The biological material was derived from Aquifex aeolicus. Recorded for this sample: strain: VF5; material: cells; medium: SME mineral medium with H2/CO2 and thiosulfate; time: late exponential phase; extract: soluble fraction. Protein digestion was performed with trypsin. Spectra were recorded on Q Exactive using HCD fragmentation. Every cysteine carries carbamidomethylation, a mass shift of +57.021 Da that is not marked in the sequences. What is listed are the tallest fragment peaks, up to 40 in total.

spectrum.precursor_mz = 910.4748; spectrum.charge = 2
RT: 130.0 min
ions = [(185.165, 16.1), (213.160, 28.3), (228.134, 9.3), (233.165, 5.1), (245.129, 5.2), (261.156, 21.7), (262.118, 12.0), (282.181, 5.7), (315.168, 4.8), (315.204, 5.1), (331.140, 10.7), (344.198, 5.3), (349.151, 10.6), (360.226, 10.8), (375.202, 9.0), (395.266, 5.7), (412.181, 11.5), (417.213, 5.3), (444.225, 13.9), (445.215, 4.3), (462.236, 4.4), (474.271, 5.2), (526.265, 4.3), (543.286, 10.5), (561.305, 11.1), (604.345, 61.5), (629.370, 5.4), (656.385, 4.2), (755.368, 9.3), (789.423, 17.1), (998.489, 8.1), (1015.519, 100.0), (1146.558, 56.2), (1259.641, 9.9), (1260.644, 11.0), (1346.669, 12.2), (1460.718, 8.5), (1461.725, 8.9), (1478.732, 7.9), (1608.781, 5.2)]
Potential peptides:
#1 VLFNSIMPEGQPFVNK (confidence 99%)
PTMs: none; Formula: C84H130N20O23S; Calculated monoisotopic mass: 1818.9338 Da; Bond coverage: 10 of 15; Neutral mass: 1818.935 Da; Order taken from the database: V1-L2, P8-E9, G10-Q11, P12-F13, N15-K16
Annotated peaks:
| m/z | ion |
|---|---|
| 261.16 | y2 |
| 604.35 | y5 |
| 789.42 | y7 |
| 1015.52 | y9 |
| 1146.56 | y10 |
| 1259.64 | y11 |
| 1346.67 | y12 |
| 213.16 | b2 |
| 360.23 | b3 |
| 474.27 | b4 |
| 561.31 | b5 |
| 1460.72 | b13 |
| 998.49 | y9-17 |
| 543.29 | b5-18 |
| 185.17 | a2 |
| 245.13 | internal IM |
| 262.12 | internal FN |
| 315.17 | internal NSI |
| 331.14 | internal FNS-18 |
| 344.20 | internal PFV |
| 349.15 | internal FNS |
| 375.20 | internal LFN |
| 412.18 | internal PEGQ |
| 462.24 | internal LFNS |
| 1260.64 | y11 isotope |
| 1461.73 | b13 isotope |